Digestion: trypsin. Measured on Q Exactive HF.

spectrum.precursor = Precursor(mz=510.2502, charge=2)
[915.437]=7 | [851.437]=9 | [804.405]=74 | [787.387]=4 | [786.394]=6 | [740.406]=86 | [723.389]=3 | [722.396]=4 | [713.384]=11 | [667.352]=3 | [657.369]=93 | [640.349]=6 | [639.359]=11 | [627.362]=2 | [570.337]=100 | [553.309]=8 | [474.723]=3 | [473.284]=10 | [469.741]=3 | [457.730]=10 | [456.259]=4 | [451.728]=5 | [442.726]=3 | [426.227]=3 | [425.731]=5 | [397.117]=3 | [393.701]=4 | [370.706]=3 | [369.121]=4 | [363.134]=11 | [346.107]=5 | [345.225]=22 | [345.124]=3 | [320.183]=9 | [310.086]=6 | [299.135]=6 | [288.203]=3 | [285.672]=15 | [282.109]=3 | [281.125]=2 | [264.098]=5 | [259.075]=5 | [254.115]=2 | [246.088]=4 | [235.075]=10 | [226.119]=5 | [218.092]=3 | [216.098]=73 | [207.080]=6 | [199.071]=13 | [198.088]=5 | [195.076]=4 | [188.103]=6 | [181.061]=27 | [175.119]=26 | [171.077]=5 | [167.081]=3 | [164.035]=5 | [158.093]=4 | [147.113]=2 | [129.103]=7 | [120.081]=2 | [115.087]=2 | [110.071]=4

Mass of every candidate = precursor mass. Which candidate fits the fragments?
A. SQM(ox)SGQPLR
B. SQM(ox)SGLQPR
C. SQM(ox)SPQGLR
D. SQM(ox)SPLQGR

SQM(ox)SPQGLR (C). Ion matches (b and y): 8 for A, 7 for B, 10 for C and 8 for D.

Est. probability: 0.99
What each peak is: 175.119 (y1) | 288.203 (y2) | 345.225 (y3) | 473.284 (y4) | 570.337 (y5) | 285.672 (y5^2) | 657.369 (y6) | 804.405 (y7) | 216.098 (b2) | 363.134 (b3) | 158.093 (y1-17) | 456.259 (y4-17) | 553.309 (y5-17) | 639.359 (y6-18) | 320.183 (y6-18^2) | 740.406 (y7-64) | 786.394 (y7-18) | 393.701 (y7-18^2) | 915.437 (y8-17) | 457.730 (y8-18^2) | 198.088 (b2-18) | 199.071 (b2-17) | 299.135 (b3-64) | 345.124 (b3-18) | 346.107 (b3-17) | 188.103 (a2) | 207.080 (internal M(ox)S-28) | 226.119 (internal PQ) | 235.075 (internal M(ox)S)